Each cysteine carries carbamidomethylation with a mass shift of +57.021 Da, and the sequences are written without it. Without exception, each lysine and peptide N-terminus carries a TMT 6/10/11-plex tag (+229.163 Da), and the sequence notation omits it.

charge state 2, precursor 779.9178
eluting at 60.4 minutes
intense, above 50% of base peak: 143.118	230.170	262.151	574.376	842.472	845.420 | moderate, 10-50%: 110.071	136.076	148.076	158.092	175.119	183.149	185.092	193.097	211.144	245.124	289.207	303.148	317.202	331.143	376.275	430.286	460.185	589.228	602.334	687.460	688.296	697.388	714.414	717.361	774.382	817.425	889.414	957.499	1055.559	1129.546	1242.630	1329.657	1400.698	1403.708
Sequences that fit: {"SLGDDGAPLLESR": "near certain"}
Modified residues: only the fixed ones | Precursor error: +0.6 ppm | Explained intensity: 65% | Backbone bonds with an ion: 9 of 12 | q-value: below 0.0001 | Protein: Gelsolin (Gel, Q07171) | Species: Drosophila melanogaster | Order not fixed by the main ion series: G3-D4, P8-L9, L10-E11
Ion assignments: 175.119 (y1 +R); 262.151 (y2 +S); 714.414 (y6); 842.472 (y8 +GA); 957.499 (y9 +D); 1129.546 (y11 +GD); 1242.630 (y12 +L); 317.202 (b1 +S); 430.286 (b2 +L); 602.334 (b4 +GD); 717.361 (b5 +D); 774.382 (b6 +G); 845.420 (b7 +A); 1055.559 (b9 +PL); 158.092 (y1-NH3); 245.124 (y2-NH3); 697.388 (y6-NH3); 289.207 (a1); 817.425 (a7); 183.149 (internal PL-CO); 211.144 (internal PL); 230.170 (intact tag)

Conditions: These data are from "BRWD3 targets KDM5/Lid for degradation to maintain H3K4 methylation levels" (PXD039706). Origin (species): Drosophila melanogaster. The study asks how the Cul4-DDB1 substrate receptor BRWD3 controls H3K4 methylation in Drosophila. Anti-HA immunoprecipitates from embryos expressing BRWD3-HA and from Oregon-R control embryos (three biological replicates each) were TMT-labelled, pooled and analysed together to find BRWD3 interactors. Sample conditions: material: embryos; time: 18-24 h after egg laying; extract: anti-HA immunoprecipitation; mixed conditions: BRWD3-HA IP and Oregon-R control IP, 3 replicates each. Protease for the digest: trypsin. Measured on Orbitrap Fusion (HCD).